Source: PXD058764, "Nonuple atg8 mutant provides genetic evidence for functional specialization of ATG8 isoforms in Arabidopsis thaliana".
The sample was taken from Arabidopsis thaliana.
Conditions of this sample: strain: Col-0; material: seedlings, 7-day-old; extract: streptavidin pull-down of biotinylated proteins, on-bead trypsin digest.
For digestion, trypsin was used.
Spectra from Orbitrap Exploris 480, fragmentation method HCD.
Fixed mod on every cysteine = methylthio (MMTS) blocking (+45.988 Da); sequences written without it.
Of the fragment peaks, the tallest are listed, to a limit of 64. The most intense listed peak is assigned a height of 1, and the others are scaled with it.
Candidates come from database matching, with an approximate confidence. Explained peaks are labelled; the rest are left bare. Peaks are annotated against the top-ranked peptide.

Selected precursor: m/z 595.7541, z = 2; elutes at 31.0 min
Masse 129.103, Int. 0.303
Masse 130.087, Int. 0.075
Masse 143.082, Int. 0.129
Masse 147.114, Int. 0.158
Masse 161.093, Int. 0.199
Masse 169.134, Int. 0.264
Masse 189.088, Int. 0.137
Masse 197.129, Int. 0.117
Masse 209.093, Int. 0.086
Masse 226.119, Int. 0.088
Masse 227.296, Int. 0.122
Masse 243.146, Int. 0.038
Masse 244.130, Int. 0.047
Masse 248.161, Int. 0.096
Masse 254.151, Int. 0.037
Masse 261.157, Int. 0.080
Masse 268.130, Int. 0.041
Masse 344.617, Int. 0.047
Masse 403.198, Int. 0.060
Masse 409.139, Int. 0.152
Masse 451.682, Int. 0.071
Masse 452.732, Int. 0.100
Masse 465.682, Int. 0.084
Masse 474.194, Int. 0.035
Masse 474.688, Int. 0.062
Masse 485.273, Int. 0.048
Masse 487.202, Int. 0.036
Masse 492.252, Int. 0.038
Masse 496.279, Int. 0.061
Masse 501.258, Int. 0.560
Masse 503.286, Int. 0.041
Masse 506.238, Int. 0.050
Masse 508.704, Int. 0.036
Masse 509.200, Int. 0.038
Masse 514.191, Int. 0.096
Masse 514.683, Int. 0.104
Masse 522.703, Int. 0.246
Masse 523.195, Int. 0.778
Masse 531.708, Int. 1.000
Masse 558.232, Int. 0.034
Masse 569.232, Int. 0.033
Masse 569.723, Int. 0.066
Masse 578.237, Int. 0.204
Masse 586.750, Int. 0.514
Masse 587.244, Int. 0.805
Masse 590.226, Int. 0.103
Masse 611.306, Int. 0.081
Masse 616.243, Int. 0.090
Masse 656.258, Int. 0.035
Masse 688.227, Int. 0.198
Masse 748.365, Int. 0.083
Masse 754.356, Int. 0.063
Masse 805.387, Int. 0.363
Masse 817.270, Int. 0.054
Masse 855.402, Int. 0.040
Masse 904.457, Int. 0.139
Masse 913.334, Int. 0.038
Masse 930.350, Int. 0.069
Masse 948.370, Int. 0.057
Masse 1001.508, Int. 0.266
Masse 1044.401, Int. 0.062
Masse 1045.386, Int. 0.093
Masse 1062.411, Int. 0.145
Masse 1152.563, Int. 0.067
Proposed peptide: not identified
Measured neutral mass: 1189.494 Da